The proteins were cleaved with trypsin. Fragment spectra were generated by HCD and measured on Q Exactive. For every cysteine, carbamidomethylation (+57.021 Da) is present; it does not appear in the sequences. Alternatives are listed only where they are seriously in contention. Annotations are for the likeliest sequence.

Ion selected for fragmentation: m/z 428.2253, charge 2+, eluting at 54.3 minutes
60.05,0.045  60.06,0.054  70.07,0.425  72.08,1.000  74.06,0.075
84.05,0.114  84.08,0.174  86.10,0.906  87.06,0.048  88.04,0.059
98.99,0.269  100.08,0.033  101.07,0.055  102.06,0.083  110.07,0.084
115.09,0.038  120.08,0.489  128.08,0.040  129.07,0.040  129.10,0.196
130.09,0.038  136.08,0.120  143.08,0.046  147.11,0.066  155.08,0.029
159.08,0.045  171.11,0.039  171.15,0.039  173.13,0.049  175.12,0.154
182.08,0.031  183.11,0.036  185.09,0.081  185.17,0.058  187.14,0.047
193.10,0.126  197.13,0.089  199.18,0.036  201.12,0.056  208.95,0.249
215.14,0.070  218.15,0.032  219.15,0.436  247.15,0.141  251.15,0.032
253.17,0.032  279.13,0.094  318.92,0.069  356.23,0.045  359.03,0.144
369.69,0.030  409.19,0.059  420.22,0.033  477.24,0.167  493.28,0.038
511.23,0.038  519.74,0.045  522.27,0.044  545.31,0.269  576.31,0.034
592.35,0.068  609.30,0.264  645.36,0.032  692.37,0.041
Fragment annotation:
* 60.05 = imm. S
* 72.08 = imm. V
* 86.10 = imm. L/I
* 120.08 = imm. F
* 173.13 = internal SL-CO
* 175.12 = y1
* 183.11 = internal SL-H2O
* 201.12 = internal SL
* 219.15 = a2
* 247.15 = b2
* 369.69 = y6-H2O 2+
* 409.19 = y3
* 522.27 = y4
* 545.31 = y5-CH4SO
* 609.30 = y5
* 692.37 = y6-CH4SO
Candidate: VFSLSM[+15.9949]R
Reliability: low
Alternative assignments: none close
Precursor neutral mass: 854.436 Da